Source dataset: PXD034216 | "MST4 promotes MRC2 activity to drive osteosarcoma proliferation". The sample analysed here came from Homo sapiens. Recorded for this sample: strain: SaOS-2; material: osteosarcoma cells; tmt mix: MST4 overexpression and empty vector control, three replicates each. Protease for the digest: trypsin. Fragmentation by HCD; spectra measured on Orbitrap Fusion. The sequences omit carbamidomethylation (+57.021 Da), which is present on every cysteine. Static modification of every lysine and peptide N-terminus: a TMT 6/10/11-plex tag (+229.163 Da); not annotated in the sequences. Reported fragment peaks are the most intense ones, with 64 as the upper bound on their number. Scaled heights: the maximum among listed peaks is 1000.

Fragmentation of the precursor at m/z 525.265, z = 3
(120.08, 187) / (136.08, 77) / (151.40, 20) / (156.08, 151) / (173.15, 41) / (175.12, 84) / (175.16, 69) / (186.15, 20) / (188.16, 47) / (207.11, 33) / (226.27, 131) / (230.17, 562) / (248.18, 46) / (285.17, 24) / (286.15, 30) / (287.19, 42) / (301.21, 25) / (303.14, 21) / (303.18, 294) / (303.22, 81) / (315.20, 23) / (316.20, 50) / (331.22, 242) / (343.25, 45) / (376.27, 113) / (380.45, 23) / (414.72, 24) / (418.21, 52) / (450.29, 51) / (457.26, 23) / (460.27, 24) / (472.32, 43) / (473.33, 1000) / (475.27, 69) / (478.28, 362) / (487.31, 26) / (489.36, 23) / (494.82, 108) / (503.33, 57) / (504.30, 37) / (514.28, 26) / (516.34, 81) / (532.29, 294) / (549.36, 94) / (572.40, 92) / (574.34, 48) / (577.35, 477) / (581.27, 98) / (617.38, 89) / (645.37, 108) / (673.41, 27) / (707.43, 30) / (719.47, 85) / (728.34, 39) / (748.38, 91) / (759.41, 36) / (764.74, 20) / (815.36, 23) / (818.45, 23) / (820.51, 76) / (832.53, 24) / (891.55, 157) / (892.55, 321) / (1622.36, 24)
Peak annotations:
120.08	imm F
136.08	imm Y
175.12	y1
230.17	tag ion
285.17	y2-H2O
286.15	y2-NH3
303.18	y2
303.22	a1
331.22	b1
418.21	y3
457.26	b3-H2O
475.27	b3
504.30	a4
514.28	b4-H2O
532.29	b4
581.27	y4
617.38	a5
645.37	b5
728.34	y5
759.41	b6
815.36	y6
Best match: TGSGLNSFYDQR, probability 99%
Mods: only the fixed ones | Molecular formula: C65[13C]4H105N18[15N]O23 | Calculated monoisotopic mass: 1572.7735 Da | Intensity explained: 37% | Cleavages seen: 10 of 11 | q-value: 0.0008 | Neutral mass: 1572.773 Da | Order taken from the database: G2-S3